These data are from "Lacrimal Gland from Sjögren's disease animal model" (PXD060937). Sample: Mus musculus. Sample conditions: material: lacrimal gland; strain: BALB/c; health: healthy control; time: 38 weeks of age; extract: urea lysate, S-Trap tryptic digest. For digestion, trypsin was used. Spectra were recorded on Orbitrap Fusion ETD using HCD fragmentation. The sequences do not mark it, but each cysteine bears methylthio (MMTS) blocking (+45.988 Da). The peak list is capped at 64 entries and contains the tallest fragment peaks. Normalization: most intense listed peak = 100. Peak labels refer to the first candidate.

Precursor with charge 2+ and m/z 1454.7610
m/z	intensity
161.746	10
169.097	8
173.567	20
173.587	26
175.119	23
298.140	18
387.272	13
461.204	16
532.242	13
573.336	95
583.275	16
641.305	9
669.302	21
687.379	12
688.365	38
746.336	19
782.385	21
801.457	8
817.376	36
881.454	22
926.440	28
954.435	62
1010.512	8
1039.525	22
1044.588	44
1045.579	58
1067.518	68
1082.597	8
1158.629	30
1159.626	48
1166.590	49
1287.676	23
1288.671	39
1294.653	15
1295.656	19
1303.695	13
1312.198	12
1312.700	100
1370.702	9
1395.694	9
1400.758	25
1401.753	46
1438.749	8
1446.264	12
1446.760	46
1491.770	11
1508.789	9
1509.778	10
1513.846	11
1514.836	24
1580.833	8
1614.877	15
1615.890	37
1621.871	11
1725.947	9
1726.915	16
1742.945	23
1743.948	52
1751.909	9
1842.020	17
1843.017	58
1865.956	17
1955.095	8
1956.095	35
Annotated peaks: 175.119 y1 +R, 387.272 y3 +VI, 573.336 y5 +GE, 687.379 y6 +N, 1044.588 y9 +PFL, 1158.629 y10 +N, 1287.676 y11 +E, 1400.758 y12 +I, 1513.846 y13 +I, 1614.877 y14 +T, 1742.945 y15 +Q, 1842.020 y16 +V, 1955.095 y17 +L, 1312.198 y23²⁺, 583.275 b6, 746.336 b7 +Y, 817.376 b8 +A, 954.435 b9 +H, 1067.518 b10 +L, 1166.590 b11 +V, 1294.653 b12 +Q, 1395.694 b13 +T, 1508.789 b14 +I, 1621.871 b15 +I, 1303.695 y23-NH3²⁺, 1491.770 b14-NH3, 926.440 a9, 1039.525 a10, 1446.264 precursor-NH3²⁺, 169.097 internal PA, 298.140 internal PAE, 461.204 internal PAEY, 532.242 internal PAEYA, 669.302 internal PAEYAH, 1295.656 b12 M+1
Match: LGDPAEYAHLVQTIIENPFLNGEVIR (99%)
Modified residues: none
Calculated mass: 2907.5131 Da
Mass error: -1.9 ppm
Share of listed intensity explained: 51%
Cleavages seen: 17 of 25
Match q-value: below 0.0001
From protein: 3-hydroxyacyl-CoA dehydrogenase type-2 (Hsd17b10, O08756)
Neutral mass: 2907.507 Da
Residues whose order the peaks leave open: L1-D3, P4-E6, P18-L20, G22-E23, V24-I25